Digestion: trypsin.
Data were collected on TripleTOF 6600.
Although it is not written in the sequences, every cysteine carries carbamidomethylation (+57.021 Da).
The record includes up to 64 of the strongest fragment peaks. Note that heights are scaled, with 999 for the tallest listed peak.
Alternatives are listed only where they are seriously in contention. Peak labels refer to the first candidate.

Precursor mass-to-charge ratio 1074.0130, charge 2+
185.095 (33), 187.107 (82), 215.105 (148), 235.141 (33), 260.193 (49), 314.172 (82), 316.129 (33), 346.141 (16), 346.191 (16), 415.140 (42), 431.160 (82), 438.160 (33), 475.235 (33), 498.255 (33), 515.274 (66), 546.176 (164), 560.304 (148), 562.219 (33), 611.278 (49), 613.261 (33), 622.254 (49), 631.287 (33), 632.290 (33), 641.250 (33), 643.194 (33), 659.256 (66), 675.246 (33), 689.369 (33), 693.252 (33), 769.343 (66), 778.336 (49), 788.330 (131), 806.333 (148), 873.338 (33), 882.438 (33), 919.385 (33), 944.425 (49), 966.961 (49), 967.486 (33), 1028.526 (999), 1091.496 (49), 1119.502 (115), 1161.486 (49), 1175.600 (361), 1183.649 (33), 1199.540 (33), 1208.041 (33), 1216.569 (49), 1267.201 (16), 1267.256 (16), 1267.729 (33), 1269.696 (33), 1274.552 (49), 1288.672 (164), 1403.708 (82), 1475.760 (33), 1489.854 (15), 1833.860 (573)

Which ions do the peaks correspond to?
- y2, 260.193
- y5, 560.304
- y9, 1028.526
- y10, 1175.600
- y11, 1288.672
- y12, 1403.708
- y16, 1833.860
- y17²⁺, 966.961
- b2, 215.105
- b3, 314.172
- b5, 498.255
- b10, 1119.502
- b11, 1216.569
- b6-H2O, 611.278
- a2, 187.107
- internal PSMD, 431.160

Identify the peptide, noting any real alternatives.
DVVPSMDDLFPEEIGNEIK (secure, 99%)

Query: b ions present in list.
b2, b3, b5, b10 and b11.

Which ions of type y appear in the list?
y2, y5, y9, y10, y11, y12, y16 and y17.